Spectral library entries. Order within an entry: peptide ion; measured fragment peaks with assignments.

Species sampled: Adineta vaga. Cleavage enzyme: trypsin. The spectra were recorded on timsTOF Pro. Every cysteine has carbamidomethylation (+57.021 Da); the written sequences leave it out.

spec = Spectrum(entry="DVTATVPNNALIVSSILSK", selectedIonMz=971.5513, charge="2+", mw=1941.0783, moz=[256.129, 298.142, 316.151, 347.227, 355.199, 369.178, 371.159, 373.204, 387.191, 397.210, 399.183, 415.221, 442.234, 444.209, 452.214, 460.240, 470.227, 480.245, 487.254, 488.238, 493.240, 498.258, 510.266, 524.271, 541.295, 542.288, 542.322, 547.352, 551.283, 559.307, 569.294, 587.306, 617.368, 623.351, 624.356, 634.375, 635.387, 670.385, 678.401, 678.900, 705.395, 722.425, 727.933, 728.433, 733.448, 778.460, 814.702, 846.532, 864.499, 865.004, 941.017, 959.617, 962.543, 963.523, 974.000, 983.467, 991.566, 1030.654, 1032.653, 1066.566, 1209.684, 1355.785, 1454.865, 1455.881], rel=[34, 77, 118, 44, 97, 136, 32, 37, 110, 27, 22, 31, 47, 26, 147, 46, 787, 68, 26, 410, 33, 57, 84, 52, 61, 66, 24, 49, 408, 63, 999, 242, 28, 37, 56, 71, 54, 26, 249, 278, 29, 62, 58, 72, 182, 23, 25, 86, 29, 78, 22, 81, 73, 37, 25, 24, 26, 62, 47, 22, 32, 567, 26, 31], ion=["", "b3-18", "b3", "y3", "", "b4-18", "", "", "b4", "", "", "", "", "", "", "a5", "b5-18", "", "", "b5", "", "", "PNNAL internal", "", "", "", "", "y5", "", "a6", "b6-18", "b6", "", "PNNALI internal", "", "y6", "", "", "y13^2", "y13^2 13C", "", "", "y14^2", "y14^2 13C", "y7", "y15^2", "", "y8", "y17^2", "", "", "y9", "prec-18^2", "", "", "", "", "y10", "", "", "", "y13", "y14", "y14 13C"])
Estimated confidence: almost certain

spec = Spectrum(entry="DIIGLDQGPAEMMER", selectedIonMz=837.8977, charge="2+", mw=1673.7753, moz=[229.120, 286.142, 312.193, 342.202, 381.216, 399.225, 400.221, 414.198, 435.205, 466.234, 484.314, 512.311, 516.245, 544.323, 566.245, 573.255, 627.326, 667.297, 667.802, 695.285, 700.367, 708.379, 714.834, 715.832, 718.375, 723.844, 730.421, 755.392, 772.370, 775.388, 789.487, 813.426, 817.327, 830.398, 830.438, 831.057, 831.361, 833.399, 839.876, 840.451, 843.510, 863.375, 865.383, 865.898, 875.464, 900.909, 917.543, 920.354, 920.395, 922.397, 951.451, 952.941, 959.542, 1002.457, 1048.457, 1052.508, 1063.557, 1131.029, 1163.478, 1173.611, 1302.661, 1303.646, 1333.583, 1416.751], rel=[106, 160, 107, 241, 127, 799, 160, 99, 165, 91, 118, 394, 183, 142, 300, 164, 229, 146, 231, 173, 121, 120, 107, 119, 199, 679, 183, 231, 124, 181, 120, 92, 112, 129, 99, 160, 94, 116, 600, 231, 122, 774, 345, 170, 101, 121, 108, 115, 999, 372, 102, 119, 198, 539, 280, 171, 118, 369, 526, 131, 154, 119, 353, 108], ion=["b2", "GLD internal", "", "b3", "b4-18", "b4", "", "GLDQ internal", "y3", "", "a5", "b5", "", "", "y4", "", "b6", "y12^2", "y12^2 13C", "y5", "", "", "y13-18^2", "", "", "y13^2", "", "b7", "", "", "", "", "", "", "", "", "", "", "", "", "", "y7", "", "", "", "", "", "", "y8", "", "", "", "", "", "y9", "", "", "", "y10", "", "", "", "y12", ""])
Estimated confidence: almost certain

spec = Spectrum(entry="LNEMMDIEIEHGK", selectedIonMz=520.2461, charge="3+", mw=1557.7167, moz=[219.152, 245.128, 267.109, 280.060, 341.199, 348.683, 351.141, 357.165, 358.174, 361.711, 375.135, 376.122, 406.489, 408.129, 437.745, 441.218, 452.228, 470.241, 471.533, 480.897, 488.217, 489.155, 489.209, 492.281, 493.236, 502.695, 503.905, 505.269, 511.726, 518.303, 525.790, 565.312, 566.258, 575.816, 583.320, 585.288, 602.228, 603.237, 603.806, 606.770, 619.337, 625.877, 628.994, 630.320, 662.359, 666.294, 671.814, 683.847, 705.318, 705.855, 711.411, 712.363, 713.333, 714.809, 716.277, 734.283, 741.347, 825.448, 871.365, 922.442, 940.483, 942.451, 1071.521, 1202.570], rel=[222, 150, 135, 183, 249, 136, 155, 140, 147, 141, 164, 232, 137, 139, 132, 230, 157, 212, 157, 159, 256, 166, 258, 132, 141, 132, 140, 136, 141, 147, 141, 146, 145, 141, 979, 185, 144, 151, 178, 199, 142, 186, 140, 144, 131, 219, 230, 132, 214, 152, 203, 999, 165, 140, 164, 249, 169, 310, 155, 137, 566, 178, 510, 175], ion=["", "", "EH internal", "", "y3", "", "", "", "", "", "NEM internal", "", "", "", "", "", "y4-18", "y4", "", "", "b4", "", "", "", "", "", "", "", "", "", "", "y5-18", "", "", "y5", "", "b5-17", "", "", "", "", "", "", "", "", "y11^2", "", "", "", "", "", "y6", "", "y12-17^2", "b6-18", "b6", "", "y7", "", "", "y8", "", "y9", "y10"])
Estimated confidence: almost certain

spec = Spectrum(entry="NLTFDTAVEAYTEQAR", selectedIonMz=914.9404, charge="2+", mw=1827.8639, moz=[311.174, 329.181, 364.155, 383.222, 386.706, 442.304, 458.240, 474.200, 503.256, 518.229, 568.236, 574.255, 589.248, 590.249, 591.271, 604.305, 617.300, 635.302, 665.395, 675.313, 676.305, 692.326, 702.289, 728.327, 735.372, 745.353, 746.347, 751.720, 763.293, 763.366, 767.369, 801.376, 801.876, 808.429, 817.373, 820.873, 827.401, 834.441, 838.407, 844.412, 845.393, 862.434, 873.456, 882.358, 884.357, 888.448, 905.934, 906.924, 906.951, 908.441, 910.348, 967.447, 991.469, 1055.443, 1062.519, 1063.521, 1066.517, 1116.570, 1137.551, 1160.100, 1170.473, 1238.600, 1353.632, 1357.548], rel=[214, 246, 162, 145, 117, 192, 284, 132, 399, 189, 183, 184, 116, 152, 271, 672, 116, 186, 184, 226, 126, 482, 142, 150, 137, 450, 379, 112, 145, 547, 749, 193, 275, 127, 135, 176, 118, 246, 804, 175, 116, 630, 127, 166, 116, 139, 367, 192, 129, 116, 243, 999, 120, 138, 123, 142, 926, 118, 568, 130, 233, 445, 375, 152], ion=["b3-18", "b3", "", "", "", "", "b4-18", "", "y4", "", "", "b5-17", "", "", "b5", "y5", "", "", "", "", "", "b6", "", "", "a7", "b7-18", "b7-17", "", "", "b7", "y6", "y14^2", "y14^2 13C", "", "", "", "", "a8", "y7", "b8-18", "b8-17", "b8", "", "", "", "", "prec-18^2", "", "", "", "", "y8", "b9", "", "b10", "b10 13C", "y9", "", "y10", "", "", "y11", "y12", ""])
Estimated confidence: almost certain